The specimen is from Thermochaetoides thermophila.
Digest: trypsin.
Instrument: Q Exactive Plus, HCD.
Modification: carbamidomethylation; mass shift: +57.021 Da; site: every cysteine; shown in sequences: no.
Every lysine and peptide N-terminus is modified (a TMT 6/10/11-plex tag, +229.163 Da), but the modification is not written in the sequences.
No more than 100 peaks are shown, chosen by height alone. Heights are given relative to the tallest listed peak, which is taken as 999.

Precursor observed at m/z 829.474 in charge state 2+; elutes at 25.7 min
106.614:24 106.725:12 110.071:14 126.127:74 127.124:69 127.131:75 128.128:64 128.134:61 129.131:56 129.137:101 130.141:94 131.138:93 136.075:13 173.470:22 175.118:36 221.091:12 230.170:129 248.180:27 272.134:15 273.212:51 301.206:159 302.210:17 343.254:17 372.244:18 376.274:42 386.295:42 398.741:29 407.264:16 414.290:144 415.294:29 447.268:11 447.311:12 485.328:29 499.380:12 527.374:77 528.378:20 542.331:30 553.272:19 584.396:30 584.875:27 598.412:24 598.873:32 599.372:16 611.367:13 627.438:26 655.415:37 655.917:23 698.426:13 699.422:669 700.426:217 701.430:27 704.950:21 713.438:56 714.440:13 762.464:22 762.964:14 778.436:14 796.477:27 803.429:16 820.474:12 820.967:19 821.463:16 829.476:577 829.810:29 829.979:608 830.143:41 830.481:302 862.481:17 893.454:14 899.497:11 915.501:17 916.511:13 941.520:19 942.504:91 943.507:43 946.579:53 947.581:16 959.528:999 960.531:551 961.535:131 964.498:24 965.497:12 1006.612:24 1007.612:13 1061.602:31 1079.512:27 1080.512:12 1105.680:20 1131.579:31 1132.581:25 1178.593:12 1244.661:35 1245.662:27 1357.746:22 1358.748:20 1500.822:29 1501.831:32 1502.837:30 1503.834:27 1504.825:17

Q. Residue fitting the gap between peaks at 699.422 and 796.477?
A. Subtraction gives 97.055, which matches the residue mass of proline (P) (97.053).

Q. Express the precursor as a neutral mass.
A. 1656.933 Da, from (m/z − 1.00728) × 2.

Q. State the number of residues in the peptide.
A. Residues: 13.

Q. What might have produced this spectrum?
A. AILGDPPLVYTNR
How sure: very strong, 99%
Competing matches: none

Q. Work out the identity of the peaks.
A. 959.528 is y8 | 699.422 is b5 | 829.979 is precursor(2+) isotope | 829.476 is precursor(2+) | 960.531 is y8 isotope | 830.481 is precursor(2+) 2nd isotope | 700.426 is b5 isotope | 301.206 is b1 | 414.290 is b2 | 961.535 is y8 2nd isotope | 230.170 is whole tag | 129.137 is reporter ion | 130.141 is reporter ion | 131.138 is reporter ion | 942.504 is y8-NH3 | 527.374 is b3 | 127.131 is reporter ion | 126.127 is reporter ion | 127.124 is reporter ion | 128.128 is reporter ion | 128.134 is reporter ion | 129.131 is reporter ion | 273.212 is a1 | 943.507 is y8-NH3 isotope | 386.295 is a2 | 175.118 is y1 | 1244.661 is y11 | 1131.579 is y10 | 584.396 is b4 | 415.294 is b2 isotope | 701.430 is b5 2nd isotope | 796.477 is b6 | 1245.662 is y11 isotope | 1132.581 is y10 isotope | 1006.612 is b8 | 1357.746 is y12 | 1105.680 is b9 | 528.378 is b3 isotope | 1358.748 is y12 isotope | 941.520 is y8-H2O | 553.272 is y4 | 820.967 is precursor-NH3(2+) | 862.481 is y7 | 302.210 is b1 isotope | 407.264 is int PPLV | 821.463 is precursor-NH3(2+) isotope | 272.134 is y2-NH3 | 136.075 is imm Y | 1007.612 is b8 isotope | 820.474 is precursor-H2O(2+) | 499.380 is a3

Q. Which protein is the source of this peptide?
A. Ubiquitin thioesterase OTU (CTHT_0048930, G0SB53, Chaetomium thermophilum), residues 168 to 180.